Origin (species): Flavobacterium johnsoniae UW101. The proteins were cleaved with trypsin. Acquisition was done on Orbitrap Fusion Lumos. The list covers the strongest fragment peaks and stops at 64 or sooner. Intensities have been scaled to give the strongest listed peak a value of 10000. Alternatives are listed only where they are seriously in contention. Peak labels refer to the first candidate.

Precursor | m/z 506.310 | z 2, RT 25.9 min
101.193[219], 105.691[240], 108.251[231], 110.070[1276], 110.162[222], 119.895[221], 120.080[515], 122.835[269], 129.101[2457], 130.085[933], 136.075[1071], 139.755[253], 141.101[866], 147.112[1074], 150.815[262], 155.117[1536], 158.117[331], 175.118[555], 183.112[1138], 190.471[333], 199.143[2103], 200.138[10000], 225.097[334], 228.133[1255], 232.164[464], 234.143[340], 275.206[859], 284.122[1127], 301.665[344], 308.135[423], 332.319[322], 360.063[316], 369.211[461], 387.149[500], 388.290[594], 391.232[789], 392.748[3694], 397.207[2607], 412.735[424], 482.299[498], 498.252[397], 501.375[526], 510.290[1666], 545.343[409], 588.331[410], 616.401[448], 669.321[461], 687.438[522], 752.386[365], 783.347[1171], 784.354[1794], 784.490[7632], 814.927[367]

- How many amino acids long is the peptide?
  A total of 9 residues.

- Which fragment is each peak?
  147.112: y1
275.206: y2
388.290: y3
501.375: y4
616.401: y5
687.438: y6
784.490: y7
392.748: y7++
228.133: b2
129.101: y1-H2O
130.085: y1-NH3
200.138: a2
284.122: int PAD
397.207: int LPAD
510.290: int PADII

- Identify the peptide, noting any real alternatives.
  - NLPADIIKK	99%

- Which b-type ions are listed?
  b2.

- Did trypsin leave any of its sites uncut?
  1 missed: after K8.

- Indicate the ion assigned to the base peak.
  For m/z 200.138, the assignment is a2: the first 2 residues (NL), charge 1+, minus CO.

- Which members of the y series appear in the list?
  y1, y2, y3, y4, y5, y6 and y7.